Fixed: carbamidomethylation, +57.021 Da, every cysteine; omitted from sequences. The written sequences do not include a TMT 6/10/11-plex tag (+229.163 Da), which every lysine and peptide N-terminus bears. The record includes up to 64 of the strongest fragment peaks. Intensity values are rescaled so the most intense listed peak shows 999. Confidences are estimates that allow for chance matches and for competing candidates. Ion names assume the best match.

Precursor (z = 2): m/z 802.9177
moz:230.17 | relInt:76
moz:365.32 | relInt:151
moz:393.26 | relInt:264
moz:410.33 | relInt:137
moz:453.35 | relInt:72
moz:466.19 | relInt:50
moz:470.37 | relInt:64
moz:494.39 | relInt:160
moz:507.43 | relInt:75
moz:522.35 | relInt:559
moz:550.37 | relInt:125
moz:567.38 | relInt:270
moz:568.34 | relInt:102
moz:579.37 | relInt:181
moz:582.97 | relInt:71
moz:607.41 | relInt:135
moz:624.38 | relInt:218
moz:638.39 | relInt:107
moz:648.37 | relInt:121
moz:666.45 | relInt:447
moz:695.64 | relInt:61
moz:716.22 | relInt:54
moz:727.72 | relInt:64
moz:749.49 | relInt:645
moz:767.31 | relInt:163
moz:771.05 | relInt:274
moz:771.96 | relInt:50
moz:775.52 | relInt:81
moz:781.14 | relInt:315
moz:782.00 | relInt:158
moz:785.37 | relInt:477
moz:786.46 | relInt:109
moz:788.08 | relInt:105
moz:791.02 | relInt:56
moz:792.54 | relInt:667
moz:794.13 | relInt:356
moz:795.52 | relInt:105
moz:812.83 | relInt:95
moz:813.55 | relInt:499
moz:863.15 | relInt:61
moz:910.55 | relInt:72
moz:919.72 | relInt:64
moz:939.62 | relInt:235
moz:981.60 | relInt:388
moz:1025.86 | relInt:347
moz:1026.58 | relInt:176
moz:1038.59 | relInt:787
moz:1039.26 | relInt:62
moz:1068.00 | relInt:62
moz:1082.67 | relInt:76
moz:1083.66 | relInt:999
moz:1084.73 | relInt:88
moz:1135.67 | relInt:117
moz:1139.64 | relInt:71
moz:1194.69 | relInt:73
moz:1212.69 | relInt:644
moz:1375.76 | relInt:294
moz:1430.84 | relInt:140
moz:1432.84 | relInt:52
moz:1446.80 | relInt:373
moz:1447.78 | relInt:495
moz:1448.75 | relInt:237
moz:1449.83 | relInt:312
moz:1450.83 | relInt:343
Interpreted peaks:
m/z 470.37: y4
m/z 567.38: y5 +P
m/z 624.38: y6 +G
m/z 695.64: y7 +A
m/z 792.54: y8 +P
m/z 939.62: y9 +F
m/z 1026.58: y10 +S
m/z 1083.66: y11 +G
m/z 1212.69: y12 +E
m/z 393.26: b1 +Y
m/z 522.35: b2 +E
m/z 579.37: b3 +G
m/z 666.45: b4 +S
m/z 813.55: b5 +F
m/z 910.55: b6 +P
m/z 981.60: b7 +A
m/z 1038.59: b8 +G
m/z 1135.67: b9 +P
m/z 1430.84: b12 +PPT
m/z 453.35: y4-NH3
m/z 550.37: y5-NH3
m/z 775.52: y8-NH3
m/z 1194.69: y12-H2O
m/z 648.37: b4-H2O
m/z 795.52: b5-H2O
m/z 365.32: a1
m/z 494.39: a2
m/z 638.39: a4
m/z 794.13: prec-H2O(2+)
m/z 568.34: y5 13C
m/z 1084.73: y11 13C
Candidates:
- YEGSFPAGPPPTR (firm, 99%)
Chemical formula: C71[13C]4H110N17[15N]O21
Calculated monoisotopic mass: 1603.8197 Da
Precursor mass error: +0.7 ppm
Matched intensity: 58%
Bond coverage: 10 of 12
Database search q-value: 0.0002
Source protein: LIM domain-containing protein ajuba (AJUBA, Q96IF1)
Location: 85-97
Measured neutral mass: 1603.821 Da
Residues the ladder does not order: P10-T12

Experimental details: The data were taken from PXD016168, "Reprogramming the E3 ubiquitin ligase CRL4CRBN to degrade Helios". Organism(s): Homo sapiens. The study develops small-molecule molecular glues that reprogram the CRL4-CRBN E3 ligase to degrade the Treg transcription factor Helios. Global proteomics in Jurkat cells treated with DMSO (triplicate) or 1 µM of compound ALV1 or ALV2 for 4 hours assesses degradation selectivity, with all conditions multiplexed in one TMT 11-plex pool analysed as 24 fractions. Sample details: run type: fraction series; strain: Jurkat; material: cells; health: T-cell acute lymphoblastic leukemia cell line; time: 4 hours; tmt channels: vehicle (DMSO) x3, ALV1 1 µM, ALV2 1 µM; fraction: 18. The sample was digested using trypsin. The instrument was Orbitrap Fusion Lumos, and the fragmentation method was CID. The fragment scans are low resolution (about ±0.5 m/z).